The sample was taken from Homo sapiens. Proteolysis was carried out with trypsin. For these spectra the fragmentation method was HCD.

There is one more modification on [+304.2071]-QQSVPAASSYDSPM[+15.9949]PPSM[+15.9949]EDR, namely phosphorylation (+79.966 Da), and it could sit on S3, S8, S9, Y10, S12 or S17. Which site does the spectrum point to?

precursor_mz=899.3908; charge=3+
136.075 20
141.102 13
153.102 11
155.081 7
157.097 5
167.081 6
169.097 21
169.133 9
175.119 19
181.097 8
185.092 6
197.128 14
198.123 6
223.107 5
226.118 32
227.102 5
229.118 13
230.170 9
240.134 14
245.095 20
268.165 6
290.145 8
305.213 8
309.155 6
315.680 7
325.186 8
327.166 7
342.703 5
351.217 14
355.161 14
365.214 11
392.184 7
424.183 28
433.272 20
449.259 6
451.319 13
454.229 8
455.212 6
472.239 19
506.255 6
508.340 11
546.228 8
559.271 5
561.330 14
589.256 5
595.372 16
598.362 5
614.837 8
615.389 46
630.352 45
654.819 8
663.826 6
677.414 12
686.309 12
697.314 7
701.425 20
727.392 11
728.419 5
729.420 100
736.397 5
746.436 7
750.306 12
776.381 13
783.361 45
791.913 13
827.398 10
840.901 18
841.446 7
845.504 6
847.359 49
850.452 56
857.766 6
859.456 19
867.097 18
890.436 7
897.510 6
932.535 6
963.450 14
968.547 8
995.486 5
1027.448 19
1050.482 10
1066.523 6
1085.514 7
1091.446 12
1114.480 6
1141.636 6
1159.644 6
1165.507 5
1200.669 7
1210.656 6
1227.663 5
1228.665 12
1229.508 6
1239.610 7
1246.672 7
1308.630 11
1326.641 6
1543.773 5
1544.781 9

The site is S3, that is, [+304.2071]-QQS[+79.9663]VPAASSYDSPM[+15.9949]PPSM[+15.9949]EDR. S3 fits b4 at 827.398, b6 at 995.486 and b7 at 1066.523; the alternative, S8, fails to. A fit to b4 at 827.398, b6 at 995.486 and b7 at 1066.523 is obtained with S3 and not with S9. ion(s): b4 at 827.398, b6 at 995.486 and b7 at 1066.523 | fits: S3 | does not fit: Y10.

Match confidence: 99%
Interpreted peaks:
- y1, 175.12
- y2, 290.15
- y6, 750.31
- y7, 847.36
- y7(2+), 424.18
- y9, 1091.45
- y9(2+), 546.23
- b1, 433.27
- b2, 561.33
- b4, 827.40
- b6, 995.49
- b7, 1066.52
- y5-CH4SO, 589.26
- y6-CH4SO, 686.31
- y7-CH4SO, 783.36
- y7-CH4SO(2+), 392.18
- y9-CH4SO, 1027.45
- y10-CH4SO, 1114.48
- y11-CH4SO, 1229.51
- b3-H3PO4, 630.35
- b4-H3PO4, 729.42
- b6-H3PO4, 897.51
- b7-H3PO4, 968.55
- int. PAA, 240.13
- int. VPA, 268.17
- int. PAAS, 327.17
- immonium Y, 136.08
- whole tag, 305.21